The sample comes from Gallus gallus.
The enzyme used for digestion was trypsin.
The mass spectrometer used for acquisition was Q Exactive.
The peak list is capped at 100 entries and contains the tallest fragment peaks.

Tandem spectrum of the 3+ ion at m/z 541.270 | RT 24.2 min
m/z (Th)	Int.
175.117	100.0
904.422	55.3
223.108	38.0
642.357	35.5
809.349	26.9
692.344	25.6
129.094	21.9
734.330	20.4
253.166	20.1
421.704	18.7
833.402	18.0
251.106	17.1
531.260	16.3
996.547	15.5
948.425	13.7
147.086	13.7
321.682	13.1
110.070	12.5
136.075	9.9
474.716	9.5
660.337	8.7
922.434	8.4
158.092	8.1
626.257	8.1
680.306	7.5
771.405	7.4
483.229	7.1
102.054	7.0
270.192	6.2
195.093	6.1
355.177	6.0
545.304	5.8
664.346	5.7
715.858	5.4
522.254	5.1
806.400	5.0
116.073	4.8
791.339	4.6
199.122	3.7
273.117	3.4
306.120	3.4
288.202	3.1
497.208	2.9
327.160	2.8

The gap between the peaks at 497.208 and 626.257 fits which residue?
Gap 129.049: glutamate (E), residue mass 129.043.

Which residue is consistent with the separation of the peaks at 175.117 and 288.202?
gap=113.085; residue=leucine or isoleucine (L/I); residue mass=113.084

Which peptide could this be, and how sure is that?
{"SSQGHEPKEPEQLR": "high"}

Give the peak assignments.
  102.054 imm. E
  110.070 imm. H
  158.092 y1-NH3
  175.117 y1
  270.192 y2-H2O
  273.117 int. SQG
  288.202 y2
  321.682 y5 2+
  497.208 b5
  545.304 y4
  626.257 b6
  642.357 y5
  660.337 y11 2+
  715.858 y12-NH3 2+
  771.405 y6
  996.547 y8

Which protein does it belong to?
Heteroous nuclear ribonucleoprotein A3 (HNRNPA3, A0A8V0ZQZ3), residues 20 to 33.

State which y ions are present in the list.
y1, y2, y4, y5, y6, y8 and y11.

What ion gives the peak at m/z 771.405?
The peak at m/z 771.405 belongs to y6, i.e. the last 6 residues (EPEQLR), charge 1+.